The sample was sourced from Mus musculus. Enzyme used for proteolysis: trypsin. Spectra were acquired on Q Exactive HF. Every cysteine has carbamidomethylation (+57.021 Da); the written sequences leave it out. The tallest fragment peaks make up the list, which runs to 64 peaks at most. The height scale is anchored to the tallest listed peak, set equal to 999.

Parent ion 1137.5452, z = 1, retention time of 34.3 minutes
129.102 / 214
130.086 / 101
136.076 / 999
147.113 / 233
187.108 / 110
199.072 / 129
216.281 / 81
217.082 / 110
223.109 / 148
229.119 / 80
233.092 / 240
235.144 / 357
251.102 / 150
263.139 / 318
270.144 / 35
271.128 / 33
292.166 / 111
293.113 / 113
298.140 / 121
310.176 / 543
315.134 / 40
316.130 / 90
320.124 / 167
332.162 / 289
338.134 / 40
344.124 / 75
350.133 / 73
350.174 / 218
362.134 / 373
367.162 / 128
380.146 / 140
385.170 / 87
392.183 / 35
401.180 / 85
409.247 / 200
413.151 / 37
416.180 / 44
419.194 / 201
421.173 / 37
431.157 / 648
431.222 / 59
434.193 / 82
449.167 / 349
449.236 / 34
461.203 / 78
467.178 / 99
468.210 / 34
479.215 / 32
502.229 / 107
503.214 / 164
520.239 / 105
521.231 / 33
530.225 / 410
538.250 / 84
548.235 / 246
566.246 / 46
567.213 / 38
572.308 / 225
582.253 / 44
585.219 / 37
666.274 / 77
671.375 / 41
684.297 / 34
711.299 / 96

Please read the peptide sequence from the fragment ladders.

The neutral mass calculated from the precursor m/z 1137.5452 and charge 1+ is 1136.538 Da.

The y-ion series, read from the C-terminus, with a start of 19.018 (water plus a proton):
y1 147.113: +128.095 = K
y2 310.176: +163.063 = Y
y3 409.247: +99.071 = V
y4 572.308: +163.061 = Y
y5 671.375: +99.067 = V
MH+ exceeds the last y ion by 466.17, corresponding to unidentified residues

Start at 1.007 (a proton) and follow the b series from the N-terminus:
b2 217.082: +216.075 = a gap, perhaps D + T, or E + S
b3 380.146: +163.064 = Y
b4 467.178: +87.032 = S
b5 566.246: +99.068 = V

Reading, N- to C-terminus: <216.075>YSVYVYK (unresolved stretches are given as masses).

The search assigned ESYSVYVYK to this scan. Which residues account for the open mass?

ES accounts for the 216.075 gap (calc. 216.075).
Calculated mass 1136.539 Da; observed 1136.538 Da.

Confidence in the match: high
Interpreted peaks: 147.113 [y1], 310.176 [y2], 409.247 [y3], 572.308 [y4], 671.375 [y5], 217.082 [b2], 380.146 [b3], 467.178 [b4], 566.246 [b5], 129.102 [y1-H2O], 292.166 [y2-H2O], 449.167 [b4-H2O], 548.235 [b5-H2O], 711.299 [b6-H2O], 538.250 [a5], 320.124 [internal SYS-H2O], 332.162 [internal YSV-H2O], 338.134 [internal SYS], 350.174 [internal YSV], 136.076 [immonium Y]